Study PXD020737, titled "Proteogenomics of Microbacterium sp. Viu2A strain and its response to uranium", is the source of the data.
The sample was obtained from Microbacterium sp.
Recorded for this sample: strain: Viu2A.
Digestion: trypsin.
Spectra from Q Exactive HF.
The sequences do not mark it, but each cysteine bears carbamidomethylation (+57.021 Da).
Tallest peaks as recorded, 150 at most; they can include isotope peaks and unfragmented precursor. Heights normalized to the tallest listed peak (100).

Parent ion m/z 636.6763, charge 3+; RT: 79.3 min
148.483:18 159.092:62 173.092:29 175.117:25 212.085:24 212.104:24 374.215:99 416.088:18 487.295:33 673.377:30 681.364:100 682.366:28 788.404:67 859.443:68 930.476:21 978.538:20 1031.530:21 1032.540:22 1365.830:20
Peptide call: RPAVEAGPVTAADWIGAAR
Reliability: almost certain, 99%
Formula: C84H134N26O25
Monoisotopic mass: 1907.0013 Da
Intensity explained: 86%
Bonds covered: 9 of 18
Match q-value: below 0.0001
Neutral mass: 1907.007 Da
Residues the ladder does not order: R1-G7, P8-V9, G16-A18
Peak labels: 175.12 y1; 374.22 y4; 487.30 y5; 673.38 y6; 788.40 y7; 859.44 y8; 930.48 y9; 1031.53 y10; 681.36 b7; 978.54 b10; 1032.54 b11-NH3; 173.09 internal TA; 159.09 imm. W; 682.37 b7 iso1